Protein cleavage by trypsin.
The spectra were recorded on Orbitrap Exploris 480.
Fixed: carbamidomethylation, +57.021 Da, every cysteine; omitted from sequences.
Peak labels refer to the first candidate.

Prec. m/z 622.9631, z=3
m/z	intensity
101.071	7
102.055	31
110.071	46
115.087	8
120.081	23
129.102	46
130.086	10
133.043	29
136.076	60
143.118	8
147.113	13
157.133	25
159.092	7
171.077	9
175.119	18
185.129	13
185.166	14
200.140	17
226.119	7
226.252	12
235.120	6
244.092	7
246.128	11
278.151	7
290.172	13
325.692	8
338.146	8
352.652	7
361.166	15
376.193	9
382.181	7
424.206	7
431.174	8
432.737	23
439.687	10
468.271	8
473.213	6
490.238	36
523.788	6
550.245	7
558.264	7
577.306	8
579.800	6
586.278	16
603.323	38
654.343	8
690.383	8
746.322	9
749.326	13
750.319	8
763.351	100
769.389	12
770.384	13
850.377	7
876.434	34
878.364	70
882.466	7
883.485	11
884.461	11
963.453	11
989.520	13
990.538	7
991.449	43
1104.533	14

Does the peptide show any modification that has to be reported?
No modification to report.

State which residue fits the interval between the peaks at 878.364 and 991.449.
A difference of 113.085 is observed; it matches leucine or isoleucine (L/I), residue mass 113.084.

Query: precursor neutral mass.
1865.867 Da, obtained as 3 × (m/z − 1.00728).

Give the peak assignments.
101.07,imm Q
102.06,imm E
133.04,imm C(cam)
136.08,imm Y
175.12,y1
244.09,int. DQ
376.19,y3
382.18,y6 2+
431.17,b7-NH3 2+
439.69,b7 2+
473.21,y4-NH3
490.24,y4
603.32,y5
746.32,y6-NH3
749.33,b6
763.35,y6
876.43,y7
878.36,b7
963.45,a8
989.52,y8
991.45,b8
1104.53,b9

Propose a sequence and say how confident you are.
  ADRDQYELLCLNNSR 99%